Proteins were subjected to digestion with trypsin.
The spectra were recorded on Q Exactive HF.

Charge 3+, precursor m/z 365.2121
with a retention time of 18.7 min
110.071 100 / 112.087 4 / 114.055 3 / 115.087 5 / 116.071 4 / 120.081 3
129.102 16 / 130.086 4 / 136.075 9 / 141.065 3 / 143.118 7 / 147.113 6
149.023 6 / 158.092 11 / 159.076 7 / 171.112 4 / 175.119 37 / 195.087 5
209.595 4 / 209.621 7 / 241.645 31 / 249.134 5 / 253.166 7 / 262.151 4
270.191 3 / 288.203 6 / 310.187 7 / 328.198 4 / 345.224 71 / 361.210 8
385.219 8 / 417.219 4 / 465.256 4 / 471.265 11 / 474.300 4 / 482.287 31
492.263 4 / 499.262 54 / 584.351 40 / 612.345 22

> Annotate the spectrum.
110.071  imm(H)
112.087  imm(R-NH3)
143.118  internal GL-CO
158.092  y1-NH3+
171.112  internal GL
175.119  y1+
195.087  internal HG
241.645  y4++
253.166  b2-NH3+
270.191  b2+
288.203  y2+
328.198  y3-NH3+
345.224  y3+
385.219  b3+
465.256  y4-NH3+
471.265  a4+
482.287  y4+
499.262  b4+
584.351  a5+
612.345  b5+

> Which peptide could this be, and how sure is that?
* IRDNIHGLR - very strong, 99%